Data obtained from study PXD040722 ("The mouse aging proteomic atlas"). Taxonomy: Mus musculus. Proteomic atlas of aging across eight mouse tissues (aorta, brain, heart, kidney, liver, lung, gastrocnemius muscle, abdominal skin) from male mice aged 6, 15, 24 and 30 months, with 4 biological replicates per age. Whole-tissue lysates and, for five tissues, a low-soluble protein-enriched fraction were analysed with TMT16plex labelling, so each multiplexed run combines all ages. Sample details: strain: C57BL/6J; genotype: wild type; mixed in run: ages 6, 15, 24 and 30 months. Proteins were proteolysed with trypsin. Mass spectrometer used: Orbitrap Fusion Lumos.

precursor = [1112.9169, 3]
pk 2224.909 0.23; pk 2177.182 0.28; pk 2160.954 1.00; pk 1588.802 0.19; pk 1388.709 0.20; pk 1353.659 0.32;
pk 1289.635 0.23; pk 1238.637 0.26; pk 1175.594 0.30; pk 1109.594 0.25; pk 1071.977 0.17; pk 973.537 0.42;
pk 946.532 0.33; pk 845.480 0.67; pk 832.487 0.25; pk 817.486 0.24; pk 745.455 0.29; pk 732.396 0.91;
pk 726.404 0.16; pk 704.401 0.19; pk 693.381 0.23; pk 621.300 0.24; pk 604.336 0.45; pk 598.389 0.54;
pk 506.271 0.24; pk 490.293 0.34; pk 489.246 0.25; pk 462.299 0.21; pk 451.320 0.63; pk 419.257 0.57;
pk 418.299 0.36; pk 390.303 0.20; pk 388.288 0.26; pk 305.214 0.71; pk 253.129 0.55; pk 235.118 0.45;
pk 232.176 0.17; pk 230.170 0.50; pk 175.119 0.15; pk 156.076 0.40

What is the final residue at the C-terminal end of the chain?
Lysine, K.

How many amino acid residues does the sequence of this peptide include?
Number of residues: 20.

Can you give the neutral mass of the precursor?
3335.729 Da, where the mass equals 3 times (m/z − 1.00728).

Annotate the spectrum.
y1: 451.32
y2: 598.39
y3: 745.46
y4: 832.49
y5: 946.53
y6: 1109.59
y7: 1238.64
y8: 1353.66
b1: 419.26
b2: 490.29
b3: 604.34
b4: 732.40
b5: 845.48
b6: 973.54
b8: 1175.59
b9: 1289.64
b10: 1388.71
a2: 462.30
a4: 704.40
a5: 817.49
tag ion: 305.21

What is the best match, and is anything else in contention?
[+304.2071]-NANQIQSDNVYK[+304.2071]DEYNSFFK[+304.2071] (0.99)

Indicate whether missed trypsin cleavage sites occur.
The peptide has 1, after K12.

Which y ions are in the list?
y1, y2, y3, y4, y5, y6, y7 and y8.

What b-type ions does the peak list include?
b1, b2, b3, b4, b5, b6, b8, b9 and b10.

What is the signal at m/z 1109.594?
The ion y6 gives the peak at m/z 1109.594; it corresponds to the last 6 residues (YNSFFK), charge 1+.